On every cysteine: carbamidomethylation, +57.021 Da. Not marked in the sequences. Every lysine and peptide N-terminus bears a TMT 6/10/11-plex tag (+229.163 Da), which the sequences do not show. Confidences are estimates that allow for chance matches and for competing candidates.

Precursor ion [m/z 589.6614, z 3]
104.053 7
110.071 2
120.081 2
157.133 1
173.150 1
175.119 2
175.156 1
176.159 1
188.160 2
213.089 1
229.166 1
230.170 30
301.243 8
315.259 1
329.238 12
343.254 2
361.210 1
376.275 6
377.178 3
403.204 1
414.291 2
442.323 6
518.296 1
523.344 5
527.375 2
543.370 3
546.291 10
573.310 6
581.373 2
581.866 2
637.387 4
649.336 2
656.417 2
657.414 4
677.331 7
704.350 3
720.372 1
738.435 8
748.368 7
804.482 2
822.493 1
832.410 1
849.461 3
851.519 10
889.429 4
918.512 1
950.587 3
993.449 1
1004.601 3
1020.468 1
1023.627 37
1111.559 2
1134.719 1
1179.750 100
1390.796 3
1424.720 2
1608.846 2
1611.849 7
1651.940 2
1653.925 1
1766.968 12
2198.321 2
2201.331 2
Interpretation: IALEFDKDRSD
P(correct): 90%
Elemental formula: C72[13C]8H129N17[15N]2O25 | Monoisotopic mass: 1765.9616 Da | Precursor mass error: +0.4 ppm | Bonds covered: 6 of 10 | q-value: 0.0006 | Neutral mass: 1765.962 Da
Matched peaks:
104.053 7 unknown
110.071 2 unknown
120.081 2 imm F
157.133 1 unknown
173.150 1 unknown
175.119 2 unknown
175.156 1 unknown
176.159 1 unknown
188.160 2 unknown
213.089 1 unknown
229.166 1 unknown
230.170 30 tag ion
301.243 8 unknown
315.259 1 a1
329.238 12 unknown
343.254 2 b1
361.210 1 unknown
376.275 6 unknown
377.178 3 y3
403.204 1 unknown
414.291 2 b2
442.323 6 unknown
518.296 1 unknown
523.344 5 unknown
527.375 2 b3
543.370 3 unknown
546.291 10 unknown
573.310 6 unknown
581.373 2 unknown
581.866 2 unknown
637.387 4 unknown
649.336 2 unknown
656.417 2 b4
657.414 4 unknown
677.331 7 unknown
704.350 3 y10-NH3++
720.372 1 unknown
738.435 8 unknown
748.368 7 unknown
804.482 2 unknown
822.493 1 unknown
832.410 1 unknown
849.461 3 y5
851.519 10 unknown
889.429 4 unknown
918.512 1 b6
950.587 3 unknown
993.449 1 unknown
1004.601 3 unknown
1020.468 1 unknown
1023.627 37 unknown
1111.559 2 y7
1134.719 1 unknown
1179.750 100 unknown
1390.796 3 b8
1424.720 2 y10
1608.846 2 unknown
1611.849 7 unknown
1651.940 2 unknown
1653.925 1 unknown
1766.968 12 precursor
2198.321 2 unknown
2201.331 2 unknown

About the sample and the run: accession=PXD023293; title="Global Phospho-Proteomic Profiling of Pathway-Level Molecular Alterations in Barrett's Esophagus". Source organism: Homo sapiens. Sample conditions: material: esophageal biopsy; multiplexed: Barrett's esophagus, paired adjacent normal and non-Barrett's control biopsies. Proteolysis was carried out with trypsin. Spectra were acquired on Q Exactive HF-X. Fragment peaks have been charge-reduced to 1+ wherever their charge could be determined.